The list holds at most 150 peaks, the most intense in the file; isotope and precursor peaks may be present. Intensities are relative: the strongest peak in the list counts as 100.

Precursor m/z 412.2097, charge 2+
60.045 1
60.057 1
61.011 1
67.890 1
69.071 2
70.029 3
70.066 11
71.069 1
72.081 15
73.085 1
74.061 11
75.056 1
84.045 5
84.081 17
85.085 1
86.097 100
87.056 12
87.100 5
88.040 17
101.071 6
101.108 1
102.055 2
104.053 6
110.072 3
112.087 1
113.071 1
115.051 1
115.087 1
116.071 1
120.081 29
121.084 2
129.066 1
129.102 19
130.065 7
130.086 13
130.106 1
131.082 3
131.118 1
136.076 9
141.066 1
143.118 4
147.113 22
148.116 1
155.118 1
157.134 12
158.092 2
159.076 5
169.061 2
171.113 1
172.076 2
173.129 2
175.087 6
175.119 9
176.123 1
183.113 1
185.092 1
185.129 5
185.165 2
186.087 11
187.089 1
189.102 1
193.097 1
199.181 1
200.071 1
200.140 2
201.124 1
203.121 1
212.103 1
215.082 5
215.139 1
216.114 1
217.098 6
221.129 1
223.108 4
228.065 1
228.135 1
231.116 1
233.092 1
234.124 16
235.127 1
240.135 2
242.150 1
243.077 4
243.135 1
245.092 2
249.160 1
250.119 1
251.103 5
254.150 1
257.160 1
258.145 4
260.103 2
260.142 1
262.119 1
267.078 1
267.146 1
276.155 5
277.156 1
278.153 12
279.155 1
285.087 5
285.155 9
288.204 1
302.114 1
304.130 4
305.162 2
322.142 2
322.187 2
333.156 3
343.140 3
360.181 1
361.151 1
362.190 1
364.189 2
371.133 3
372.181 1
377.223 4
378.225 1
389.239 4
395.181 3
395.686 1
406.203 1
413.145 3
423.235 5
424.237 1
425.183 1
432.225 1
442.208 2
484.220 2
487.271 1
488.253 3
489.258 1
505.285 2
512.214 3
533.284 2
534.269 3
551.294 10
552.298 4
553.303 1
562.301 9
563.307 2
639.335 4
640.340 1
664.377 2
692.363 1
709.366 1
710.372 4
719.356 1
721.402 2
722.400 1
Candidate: NFGQVMK
Conf.: high, 99%
Theoretical neutral mass: 822.4058 Da
Error: -1.2 ppm
Intensity explained: 36%
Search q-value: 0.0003
Precursor neutral mass: 822.405 Da
Residues the ladder does not order: none
Peak identities: 120.081 immonium F, 147.113 y1, 129.102 y1-H2O, 84.081 immonium K-NH3, 234.124 a2, 72.081 immonium V, 130.086 y1-NH3, 87.056 a1, 278.153 y2, 562.301 y5, 285.155 int(GQV), 104.053 immonium M, 101.071 immonium Q, 84.045 immonium Q-NH3, 377.223 y3, 488.253 y4-NH3, 333.156 int(FGQ), 563.307 y5+i, 245.092 b2-NH3, 121.084 immonium F+i, 505.285 y4, 260.142 y2-H2O, 489.258 y4-NH3+i, 262.119 b2, 130.106 y1-H2O+i, 487.271 y4-H2O, 235.127 a2+i, 709.366 y6, 148.116 y1+i, 302.114 b3-NH3, 73.085 immonium V+i, 432.225 int(FGQV), 378.225 y3+i, 101.108 immonium K, 85.085 immonium K-NH3+i, 279.155 y2+i

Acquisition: enzyme=trypsin. The mass spectrometer used was Q Exactive, with HCD as the fragmentation method.